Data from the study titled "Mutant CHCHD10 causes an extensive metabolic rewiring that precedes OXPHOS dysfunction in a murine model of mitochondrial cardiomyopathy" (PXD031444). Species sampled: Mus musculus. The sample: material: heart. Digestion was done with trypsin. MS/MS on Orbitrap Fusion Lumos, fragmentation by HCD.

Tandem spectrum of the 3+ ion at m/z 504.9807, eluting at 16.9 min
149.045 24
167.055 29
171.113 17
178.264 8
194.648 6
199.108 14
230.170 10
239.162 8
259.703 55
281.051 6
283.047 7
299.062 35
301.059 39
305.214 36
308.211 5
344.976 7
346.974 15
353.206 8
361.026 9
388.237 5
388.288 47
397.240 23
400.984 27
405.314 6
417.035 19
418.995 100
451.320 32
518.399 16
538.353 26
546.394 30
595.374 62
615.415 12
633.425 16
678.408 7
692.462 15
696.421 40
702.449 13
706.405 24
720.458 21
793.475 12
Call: K[TMTpro]ISSPTGSK[TMTpro] (prob. 90%); [TMTpro]-KISSPTGSK[TMTpro] (prob. 5%)
The peaks do not settle the modification site.
Chemical formula: C54[13C]14H119N13[15N]4O20 | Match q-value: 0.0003 | From protein: Prohibitin-2 (Phb2, O35129) | Protein positions: 89-97 | Species: Mus musculus | Observed mass: 1511.920 Da
Fragment assignments, assuming the first:
m/z 451.320: y1 +K[TMTpro]
m/z 538.353: y2 +S
m/z 595.374: y3 +G
m/z 696.421: y4 +T
m/z 793.475: y5 +P
m/z 397.240: y5^2
m/z 546.394: b2 +K[TMTpro]I
m/z 633.425: b3 +S
m/z 720.458: b4 +S
m/z 678.408: y4-H2O
m/z 388.237: y5-H2O^2
m/z 615.415: b3-H2O
m/z 308.211: b3-H2O^2
m/z 702.449: b4-H2O
m/z 405.314: a1
m/z 518.399: a2
m/z 692.462: a4
m/z 305.214: whole tag